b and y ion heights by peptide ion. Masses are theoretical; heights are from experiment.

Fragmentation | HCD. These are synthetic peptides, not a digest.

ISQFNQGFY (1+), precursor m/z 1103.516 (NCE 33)
182.081   60 y1, 201.123   33 b2, 329.150   56 y2, 329.182   100 b3, 476.250   78 b4
514.230   27 y4, 590.293   78 b5, 718.352   40 b6, 775.341   18 y6

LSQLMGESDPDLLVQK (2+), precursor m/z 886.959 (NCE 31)
147.113   12 y1, 201.123   8 b2, 275.171   24 y2, 329.182   78 b3, 374.240   31 y3
442.266   34 b4, 487.324   28 y4, 573.307   11 b5, 600.408   26 y5, 759.371   6 b7
812.488   100 y7, 927.515   16 y8, 1014.547   37 y9, 1143.589   13 y10, 1200.611   97 y11
1331.651   48 y12, 1444.735   17 y13

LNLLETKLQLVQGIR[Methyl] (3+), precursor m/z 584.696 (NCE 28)
189.135   9 y1, 228.134   84 b2, 293.687   2 y5++, 302.219   3 y2, 341.218   34 b3
359.240   15 y3, 487.299   36 y4, 534.848   26 y9++, 585.372   46 y10++, 586.367   30 y5
649.893   71 y11++, 697.424   8 b12++, 699.451   26 y6, 706.435   100 y12++, 762.977   88 y13++
812.488   3 b7, 819.999   35 y14++, 827.510   33 y7, 925.572   3 b8, 940.594   36 y8
1053.630   6 b9, 1068.689   3 y9, 1169.736   3 y10

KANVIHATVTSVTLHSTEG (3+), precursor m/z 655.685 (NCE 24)
205.082   15 y2, 306.130   11 y3, 332.200   48 b6++, 367.719   44 b7++, 393.162   11 y4
418.243   100 b8++, 467.777   68 b9++, 516.254   11 y10++, 518.301   74 b10++, 526.335   11 b5
530.221   24 y5, 561.817   35 b11++, 611.351   26 b12++, 643.305   20 y6, 661.875   20 b13++
663.394   18 b6, 718.417   6 b14++, 720.360   14 y14++, 744.352   47 y7, 786.946   27 b15++
830.462   18 b16++, 835.478   11 b8, 843.421   32 y8, 880.986   29 b17++, 883.458   15 y17++
918.976   32 y18++, 930.453   45 y9, 934.547   9 b9, 945.508   8 b18++, 1031.500   65 y10
1130.569   18 y11, 1231.616   12 y12

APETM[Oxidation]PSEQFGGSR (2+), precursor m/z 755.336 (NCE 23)
169.097   7 b2, 175.119   1 y1, 298.140   13 b3, 319.172   1 y3, 376.194   6 y4
399.187   8 b4, 482.728   3 y9++, 523.262   5 y5, 546.223   51 b5, 556.245   4 y10++
606.769   7 y11++, 651.321   7 y6, 671.291   8 y12++, 719.817   44 y13++, 780.363   4 y7
859.350   4 b8, 867.396   3 y8, 964.448   100 y9, 987.409   2 b9, 1111.484   13 y10
1134.477   3 b10, 1212.531   13 y11, 1341.574   7 y12

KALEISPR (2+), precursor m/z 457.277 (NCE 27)
175.119   3 y1, 200.139   12 b2, 272.172   3 y2, 313.223   7 b3, 357.711   2 y6++
359.204   13 y3, 442.266   7 b4, 472.288   30 y4, 555.350   4 b5, 601.330   37 y5
642.382   2 b6, 714.414   83 y6, 785.452   100 y7

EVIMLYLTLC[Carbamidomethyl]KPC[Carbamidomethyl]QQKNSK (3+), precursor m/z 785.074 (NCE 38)
147.113   43 y1, 229.118   92 b2, 234.145   13 y2, 342.202   43 b3, 348.188   32 y3
476.283   15 y4, 495.245   17 y8++, 604.341   13 y5, 746.374   17 y12++, 802.916   15 y13++
892.431   10 y7, 989.483   100 y8, 1006.510   12 y16++, 1117.578   23 y9, 1277.609   23 y10
1390.693   13 y11, 1491.741   10 y12

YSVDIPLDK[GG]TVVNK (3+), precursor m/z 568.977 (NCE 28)
147.113   4 y1, 251.103   21 b2, 261.156   12 y2, 360.224   9 y3, 401.743   4 y6++
459.256   2 y7++, 459.293   3 y4, 465.198   10 b4, 515.798   1 y8++, 564.325   100 y9++
578.282   8 b5, 620.867   16 y10++, 675.335   3 b6, 678.380   9 y11++, 727.914   22 y12++
771.430   20 y13++, 802.478   4 y6, 917.505   10 y7, 1030.589   4 y8, 1127.642   29 y9

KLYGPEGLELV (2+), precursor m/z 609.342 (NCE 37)
118.086   47 y1, 231.170   59 y2, 242.186   6 b2, 280.166   2 b5++, 344.687   4 b6++
360.213   1 y3, 373.198   3 b7++, 405.250   17 b3, 462.271   13 b4, 559.324   2 b5
688.366   15 b6, 745.388   72 b7, 813.435   6 y8, 858.472   57 b8, 987.515   100 b9
1100.599   9 b10

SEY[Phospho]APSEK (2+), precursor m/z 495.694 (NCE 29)
147.113   10 y1, 217.082   38 b2, 276.155   7 y2, 363.187   7 y3, 452.178   3 y7++
460.112   22 b3, 460.240   46 y4, 531.149   6 b4, 531.277   23 y5, 628.201   2 b5
774.307   100 y6, 903.350   5 y7

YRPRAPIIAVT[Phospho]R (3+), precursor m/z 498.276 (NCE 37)
175.119   73 y1, 287.166   100 b4++, 320.172   33 b2, 322.685   26 b5++, 427.753   24 b7++
484.295   29 b8++, 519.814   69 b9++, 569.348   27 b10++

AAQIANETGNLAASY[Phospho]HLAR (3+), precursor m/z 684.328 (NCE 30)
136.074   3 imm Y, 143.081   26 b2, 175.119   15 y1, 246.156   11 y2, 271.140   90 b3
359.240   9 y3, 384.224   16 b4, 413.684   6 y6++, 449.203   11 y7++, 455.261   7 b5
484.721   10 y8++, 496.299   12 y4, 541.263   8 y9++, 598.285   3 y10++, 626.795   23 y11++
677.319   43 y12++, 739.329   14 y5, 741.840   13 y13++, 798.862   40 y14++, 826.361   55 y6
834.380   74 y15++, 890.923   31 y16++, 897.398   100 y7, 968.435   97 y8, 1081.519   28 y9
1195.562   7 y10, 1252.583   27 y11, 1353.631   10 y12

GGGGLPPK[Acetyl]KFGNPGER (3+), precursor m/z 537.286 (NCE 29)
175.119   2 y1, 229.093   6 b4, 229.622   1 y4++, 342.177   5 b5, 458.236   3 y4
537.788   5 y9++, 586.315   14 y10++, 629.300   2 y6, 634.841   100 y11++, 691.383   2 y12++
719.894   5 y13++, 748.404   3 y14++, 776.369   2 y7, 904.464   2 y8